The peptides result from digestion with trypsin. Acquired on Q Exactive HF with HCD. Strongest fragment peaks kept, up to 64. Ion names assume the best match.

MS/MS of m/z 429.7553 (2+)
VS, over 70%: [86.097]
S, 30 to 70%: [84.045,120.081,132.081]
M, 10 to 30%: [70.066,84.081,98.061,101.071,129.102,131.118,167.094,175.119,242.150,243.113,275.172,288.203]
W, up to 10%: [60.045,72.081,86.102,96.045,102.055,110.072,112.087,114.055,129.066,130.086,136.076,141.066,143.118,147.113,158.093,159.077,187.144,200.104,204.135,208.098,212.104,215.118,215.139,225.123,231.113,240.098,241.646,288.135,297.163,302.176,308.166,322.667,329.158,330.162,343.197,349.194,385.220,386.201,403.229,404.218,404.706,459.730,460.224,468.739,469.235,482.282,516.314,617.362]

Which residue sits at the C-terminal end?
Lysine (K).

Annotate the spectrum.
  147.113 y1
  204.135 y2
  275.172 y3
  403.229 y4
  516.314 y5
  617.362 y6
  242.150 b2
  343.197 b3
  129.102 y1-H2O
  130.086 y1-NH3
  385.220 y4-H2O
  386.201 y4-NH3
  225.123 b2-NH3
  84.045 imm(Q-NH3)
  84.081 imm(K-NH3)
  86.097 imm(L/I)
  101.071 imm(Q)

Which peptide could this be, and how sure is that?
  LQTIQAGK (almost certain, 99%)